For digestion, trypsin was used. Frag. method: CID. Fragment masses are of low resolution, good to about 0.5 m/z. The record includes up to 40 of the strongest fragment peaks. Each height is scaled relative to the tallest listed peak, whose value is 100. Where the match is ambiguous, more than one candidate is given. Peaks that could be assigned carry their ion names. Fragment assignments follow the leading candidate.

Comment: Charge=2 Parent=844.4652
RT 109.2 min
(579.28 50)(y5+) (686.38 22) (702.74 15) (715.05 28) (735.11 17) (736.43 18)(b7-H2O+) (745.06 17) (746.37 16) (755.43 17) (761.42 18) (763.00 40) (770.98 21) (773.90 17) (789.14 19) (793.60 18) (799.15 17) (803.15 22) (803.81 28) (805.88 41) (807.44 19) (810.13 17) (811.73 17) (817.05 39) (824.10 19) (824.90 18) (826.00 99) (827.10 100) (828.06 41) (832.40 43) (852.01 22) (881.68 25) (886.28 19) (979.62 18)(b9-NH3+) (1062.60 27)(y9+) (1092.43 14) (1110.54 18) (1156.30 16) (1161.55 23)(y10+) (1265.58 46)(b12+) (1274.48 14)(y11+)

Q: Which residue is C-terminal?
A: K, lysine.

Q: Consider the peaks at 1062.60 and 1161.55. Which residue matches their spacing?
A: The distance between the peaks is 98.95, which fits the residue mass of valine (V), 99.07.

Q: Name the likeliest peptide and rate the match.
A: NLGEIVQELIGVFEK
Certainty: 99%
Other contenders: none found

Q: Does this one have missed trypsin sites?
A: No.

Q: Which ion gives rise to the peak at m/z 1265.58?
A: Identity of m/z 1265.58: b12+ - the first 12 residues (NLGEIVQELIGV), charge 1+.

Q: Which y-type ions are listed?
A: y5, y9, y10 and y11.

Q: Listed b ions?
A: b12.